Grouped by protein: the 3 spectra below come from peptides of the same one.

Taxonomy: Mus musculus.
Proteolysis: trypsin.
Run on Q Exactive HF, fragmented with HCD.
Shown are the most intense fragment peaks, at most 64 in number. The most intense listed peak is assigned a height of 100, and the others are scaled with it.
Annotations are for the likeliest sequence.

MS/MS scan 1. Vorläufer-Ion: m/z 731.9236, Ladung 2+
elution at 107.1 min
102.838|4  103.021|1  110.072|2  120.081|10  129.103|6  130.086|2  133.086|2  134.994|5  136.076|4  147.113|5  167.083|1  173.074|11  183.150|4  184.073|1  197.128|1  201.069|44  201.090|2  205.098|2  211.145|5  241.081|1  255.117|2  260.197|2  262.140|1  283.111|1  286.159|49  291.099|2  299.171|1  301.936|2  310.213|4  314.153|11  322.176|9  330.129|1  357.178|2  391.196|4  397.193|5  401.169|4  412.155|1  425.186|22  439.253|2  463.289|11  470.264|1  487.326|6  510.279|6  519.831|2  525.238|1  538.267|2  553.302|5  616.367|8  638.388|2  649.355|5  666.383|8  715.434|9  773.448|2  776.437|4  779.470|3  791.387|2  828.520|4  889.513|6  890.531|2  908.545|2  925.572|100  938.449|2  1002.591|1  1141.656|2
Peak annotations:
y1 +K 147.113
y2 +L 260.197
y4 +NL 487.326
y5 +E 616.367
y6 +V 715.434
y7 +L 828.520
y8 +P 925.572
y8++ 463.289
y9++ +I 519.831
y10 +C 1141.656
b3 +[Gln->pyro-Glu]-QLP 322.176
b4 +C 425.186
b5 +I 538.267
y1-H2O 129.103
y1-NH3 130.086
y8-NH3 908.545
a2 197.128
a4 397.193
int(PC-CO) 173.074
int(LP-CO) 183.150
int(PC) 201.069
int(LP) 211.145
int(PLV) 310.213
int(LPC) 314.153
int(ENL) 357.178
int(PLVE) 439.253
int(ENLL) 470.264
int(PLVEN) 553.302
int(PLVENL) 666.383
Sequence: [Gln->pyro-Glu]-QLPCIPLVENLLK
Probability correct: 99%

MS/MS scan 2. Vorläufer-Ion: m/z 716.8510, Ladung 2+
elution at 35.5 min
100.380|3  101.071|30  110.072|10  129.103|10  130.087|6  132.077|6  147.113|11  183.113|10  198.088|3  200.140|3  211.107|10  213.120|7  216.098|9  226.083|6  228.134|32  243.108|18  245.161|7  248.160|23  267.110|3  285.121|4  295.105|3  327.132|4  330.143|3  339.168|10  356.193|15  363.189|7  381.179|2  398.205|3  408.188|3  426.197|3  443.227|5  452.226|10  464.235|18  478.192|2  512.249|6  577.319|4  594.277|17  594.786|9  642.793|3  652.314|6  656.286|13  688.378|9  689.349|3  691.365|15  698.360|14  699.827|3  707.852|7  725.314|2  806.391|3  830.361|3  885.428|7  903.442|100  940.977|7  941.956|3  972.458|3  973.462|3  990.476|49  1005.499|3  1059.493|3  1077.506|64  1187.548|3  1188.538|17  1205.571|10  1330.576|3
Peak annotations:
y1 +K 147.113
y2 +T 248.160
y3 +D 363.189
y4 +T 464.235
y5 +L 577.319
y6 +N 691.365
y7 +D 806.391
y8 +P 903.442
y8++ 452.226
y9 +S 990.476
y10 +S 1077.506
y11 +Q 1205.571
b2 +LN 228.134
b3 +Q 356.193
b4 +S 443.227
y1-H2O 129.103
y1-NH3 130.087
y8-H2O 885.428
y9-H2O 972.458
y10-H2O 1059.493
y11-H2O 1187.548
y11-NH3 1188.538
y11-H2O++ 594.277
b2-NH3 211.107
b3-NH3 339.168
b4-NH3 426.197
b5-H2O 512.249
b7-NH3 725.314
a2 200.140
precursor-H2O++ 707.852
int(QS-H2O) 198.088
int(QS) 216.098
int(NQ) 243.108
int(PDN) 327.132
int(NQS) 330.143
int(PDNLTD) 656.286
imm. Q 101.071
y9-H2O isotope 973.462
Sequence: LNQSSPDNLTDTK
Probability correct: 99%

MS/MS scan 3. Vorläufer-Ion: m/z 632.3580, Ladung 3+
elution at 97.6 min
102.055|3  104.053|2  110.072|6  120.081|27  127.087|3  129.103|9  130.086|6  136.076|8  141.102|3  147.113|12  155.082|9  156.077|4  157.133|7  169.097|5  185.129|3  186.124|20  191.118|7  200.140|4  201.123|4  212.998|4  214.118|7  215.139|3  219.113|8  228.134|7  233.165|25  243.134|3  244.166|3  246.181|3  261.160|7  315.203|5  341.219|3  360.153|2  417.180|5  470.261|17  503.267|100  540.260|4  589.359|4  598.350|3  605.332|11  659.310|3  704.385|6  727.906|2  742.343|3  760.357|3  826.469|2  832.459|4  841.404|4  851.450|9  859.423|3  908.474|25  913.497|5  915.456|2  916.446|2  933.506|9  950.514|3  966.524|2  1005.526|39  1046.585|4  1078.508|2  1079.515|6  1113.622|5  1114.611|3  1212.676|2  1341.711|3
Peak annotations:
y1 +K 147.113
y4 +PPE 470.261
y5 +K 598.350
y7 +DL 826.469
y8 +S 913.497
y10 +SL 1113.622
y11 +V 1212.676
y12 +E 1341.711
y13++ +I 727.906
b2 +NV 214.118
y1-H2O 129.103
y1-NH3 130.086
y15-H2O++ 832.459
b8-H2O 851.450
b13-H2O++ 704.385
a2 186.124
int(NLI) 341.219
imm. E 102.055
Sequence: NVNLIEVSLSDLKPPEK
Probability correct: 99%

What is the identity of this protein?
Calmodulin-regulated spectrin-associated protein 2 (Camsap2, Q8C1B1).

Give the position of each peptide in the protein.
QLPCIPLVENLLK (227-239), LNQSSPDNLTDTK (569-581), NVNLIEVSLSDLKPPEK (1092-1108).

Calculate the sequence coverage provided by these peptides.
Coverage: 43 of 1461 residues, 3%.